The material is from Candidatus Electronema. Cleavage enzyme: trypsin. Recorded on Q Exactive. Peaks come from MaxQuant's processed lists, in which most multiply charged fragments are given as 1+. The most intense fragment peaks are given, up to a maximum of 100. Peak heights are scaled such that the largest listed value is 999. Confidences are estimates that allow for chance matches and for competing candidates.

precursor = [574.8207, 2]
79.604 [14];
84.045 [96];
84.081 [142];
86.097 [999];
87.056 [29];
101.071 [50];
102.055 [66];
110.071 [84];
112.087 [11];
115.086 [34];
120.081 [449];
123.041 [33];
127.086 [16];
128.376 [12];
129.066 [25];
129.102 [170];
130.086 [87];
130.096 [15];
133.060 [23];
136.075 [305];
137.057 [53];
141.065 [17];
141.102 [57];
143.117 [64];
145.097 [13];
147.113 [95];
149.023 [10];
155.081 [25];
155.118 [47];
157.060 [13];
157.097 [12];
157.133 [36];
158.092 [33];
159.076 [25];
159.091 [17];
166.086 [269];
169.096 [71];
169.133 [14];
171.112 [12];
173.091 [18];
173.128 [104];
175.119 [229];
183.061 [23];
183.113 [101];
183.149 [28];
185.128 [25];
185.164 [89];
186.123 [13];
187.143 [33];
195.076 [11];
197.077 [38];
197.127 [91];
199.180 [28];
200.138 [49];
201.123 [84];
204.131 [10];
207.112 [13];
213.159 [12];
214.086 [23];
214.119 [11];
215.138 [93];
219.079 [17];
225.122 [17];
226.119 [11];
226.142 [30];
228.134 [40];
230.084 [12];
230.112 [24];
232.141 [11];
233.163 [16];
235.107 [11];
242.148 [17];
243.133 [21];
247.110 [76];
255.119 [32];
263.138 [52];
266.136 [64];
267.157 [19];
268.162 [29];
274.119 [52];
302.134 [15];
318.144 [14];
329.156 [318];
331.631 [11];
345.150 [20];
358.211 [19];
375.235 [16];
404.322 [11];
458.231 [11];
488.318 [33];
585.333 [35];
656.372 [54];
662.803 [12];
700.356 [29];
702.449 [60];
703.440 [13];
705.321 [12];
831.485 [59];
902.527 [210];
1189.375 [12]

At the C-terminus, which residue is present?
Arginine (R)

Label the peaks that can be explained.
| m/z | ion |
|---|---|
| 175.119 | y1 |
| 375.235 | y3 |
| 488.318 | y4 |
| 702.449 | y6 |
| 831.485 | y7 |
| 902.527 | y8 |
| 247.110 | b2 |
| 318.144 | b3 |
| 158.092 | y1-NH3 |
| 358.211 | y3-NH3 |
| 183.113 | b2-CH4SO |
| 302.134 | int. AET |
| 84.045 | immonium E-H2O |
| 86.097 | immonium L/I |
| 102.055 | immonium E |
| 112.087 | immonium R-NH3 |

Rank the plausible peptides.
VM[+15.9949]AETLLSIR
P(correct): 0.99